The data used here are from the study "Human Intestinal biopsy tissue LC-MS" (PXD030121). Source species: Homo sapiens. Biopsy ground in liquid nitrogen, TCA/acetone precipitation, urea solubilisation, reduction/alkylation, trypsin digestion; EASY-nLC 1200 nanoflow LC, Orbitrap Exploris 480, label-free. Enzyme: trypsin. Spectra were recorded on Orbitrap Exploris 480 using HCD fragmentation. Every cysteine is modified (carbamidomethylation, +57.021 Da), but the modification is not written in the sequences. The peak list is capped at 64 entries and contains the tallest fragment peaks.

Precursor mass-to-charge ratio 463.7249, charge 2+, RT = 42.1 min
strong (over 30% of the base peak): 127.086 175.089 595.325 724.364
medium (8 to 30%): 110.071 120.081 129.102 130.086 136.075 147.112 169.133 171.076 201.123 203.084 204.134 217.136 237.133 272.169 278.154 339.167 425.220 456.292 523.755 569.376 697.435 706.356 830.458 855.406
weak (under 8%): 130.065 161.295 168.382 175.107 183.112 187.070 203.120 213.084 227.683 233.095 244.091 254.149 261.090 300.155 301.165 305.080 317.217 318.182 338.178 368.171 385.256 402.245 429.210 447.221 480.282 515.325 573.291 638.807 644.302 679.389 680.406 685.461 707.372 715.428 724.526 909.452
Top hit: AMEGIFMK
Confidence: 99%
Competing matches: none close
Modified residues: none
Explained intensity: 48%
Backbone bonds with an ion: 6 of 7
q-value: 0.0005
Protein's organism: Homo sapiens
Precursor neutral mass: 925.435 Da
Annotated peaks:
imm F: 120.081
y1-H2O+: 129.102
y1-NH3+: 130.086
y1+: 147.112
a2+: 175.089
internal EG: 187.070
b2+: 203.084
internal ME-CO: 233.095
internal ME: 261.090
y2+: 278.154
internal EGI: 300.155
internal GIF: 318.182
y3+: 425.220
internal EGIF: 447.221
y5+: 595.325
y6-H2O+: 706.356
y6+: 724.364
y7+: 855.406